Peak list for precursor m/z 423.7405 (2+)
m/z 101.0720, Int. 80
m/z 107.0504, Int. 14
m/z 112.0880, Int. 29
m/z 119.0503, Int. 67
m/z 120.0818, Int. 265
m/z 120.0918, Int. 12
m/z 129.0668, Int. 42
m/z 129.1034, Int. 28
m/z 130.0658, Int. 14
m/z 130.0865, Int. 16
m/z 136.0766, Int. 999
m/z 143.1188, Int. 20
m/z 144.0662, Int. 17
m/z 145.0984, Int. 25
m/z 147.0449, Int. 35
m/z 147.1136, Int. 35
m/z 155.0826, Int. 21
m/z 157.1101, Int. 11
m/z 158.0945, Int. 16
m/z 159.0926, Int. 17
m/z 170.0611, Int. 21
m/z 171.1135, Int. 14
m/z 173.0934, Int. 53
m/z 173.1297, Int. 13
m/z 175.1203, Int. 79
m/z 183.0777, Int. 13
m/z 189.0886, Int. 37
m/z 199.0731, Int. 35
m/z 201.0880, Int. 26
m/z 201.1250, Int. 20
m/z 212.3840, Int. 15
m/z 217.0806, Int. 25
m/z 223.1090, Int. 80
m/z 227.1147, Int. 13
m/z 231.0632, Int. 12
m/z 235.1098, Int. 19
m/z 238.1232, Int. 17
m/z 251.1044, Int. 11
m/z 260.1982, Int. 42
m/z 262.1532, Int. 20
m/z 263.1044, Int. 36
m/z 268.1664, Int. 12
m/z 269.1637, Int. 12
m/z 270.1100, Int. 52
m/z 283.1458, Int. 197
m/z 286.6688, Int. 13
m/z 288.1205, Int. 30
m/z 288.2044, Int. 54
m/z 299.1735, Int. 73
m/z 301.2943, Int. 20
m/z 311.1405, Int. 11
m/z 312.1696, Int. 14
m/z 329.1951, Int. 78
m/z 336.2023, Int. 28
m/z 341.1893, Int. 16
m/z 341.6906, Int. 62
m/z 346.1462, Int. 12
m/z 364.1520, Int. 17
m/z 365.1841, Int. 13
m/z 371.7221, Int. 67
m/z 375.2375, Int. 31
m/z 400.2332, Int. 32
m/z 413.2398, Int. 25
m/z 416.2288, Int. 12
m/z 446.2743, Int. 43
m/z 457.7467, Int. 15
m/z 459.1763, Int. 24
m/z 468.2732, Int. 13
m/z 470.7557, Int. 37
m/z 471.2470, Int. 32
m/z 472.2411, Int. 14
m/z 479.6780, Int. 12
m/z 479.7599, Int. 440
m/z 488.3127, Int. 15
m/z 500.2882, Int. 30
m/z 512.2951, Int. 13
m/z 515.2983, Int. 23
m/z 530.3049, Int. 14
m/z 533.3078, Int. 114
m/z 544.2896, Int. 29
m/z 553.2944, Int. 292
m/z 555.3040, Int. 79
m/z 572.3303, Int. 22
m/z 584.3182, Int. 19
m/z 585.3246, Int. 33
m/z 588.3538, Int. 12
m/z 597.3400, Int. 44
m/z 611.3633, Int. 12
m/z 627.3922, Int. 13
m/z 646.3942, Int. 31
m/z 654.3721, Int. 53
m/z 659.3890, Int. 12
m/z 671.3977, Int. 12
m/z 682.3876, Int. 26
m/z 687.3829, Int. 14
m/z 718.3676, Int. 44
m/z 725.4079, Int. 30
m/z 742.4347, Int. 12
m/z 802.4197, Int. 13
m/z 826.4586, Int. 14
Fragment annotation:
175.1203 y1 +R
262.1532 y2 +S
375.2375 y3 +L
446.2743 y4 +A
533.3078 y5 +S
646.3942 y6 +I
201.0880 b2 +EA
472.2411 b5 +ISA
585.3246 b6 +L
157.1101 y1-H2O
158.0945 y1-NH3
515.2983 y5-H2O
183.0777 b2-H2O
173.0934 a2
112.0880 immonium R-NH3
Peptide candidates:
1. EAISALSR [strong]
Modified residues: none; Chemical formula: C35H63N11O13; Intensity explained: 11%; Cleavages seen: 6 of 7; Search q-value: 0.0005; Protein: Xylosyltransferase 1 (XYLT1, Q86Y38); Species: Homo sapiens; Observed mass: 845.466 Da

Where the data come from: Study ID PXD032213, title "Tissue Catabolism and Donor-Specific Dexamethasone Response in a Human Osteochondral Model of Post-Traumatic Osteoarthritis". Species of origin: Homo sapiens. Conditions of this sample: material: explant culture medium; clinical group: normal (Collins grade 0-1); treatment: mechanical injury + TNF-alpha/IL-6/sIL-6R; dose: 60% strain impact; 25 ng/mL TNF-alpha + 50 ng/mL IL-6 + 250 ng/mL sIL-6R; time: pooled medium days 3-21; medium: low-glucose phenol red-free DMEM. Proteins were proteolysed with trypsin. Note that the data were acquired on Q Exactive HF-X with HCD fragmentation.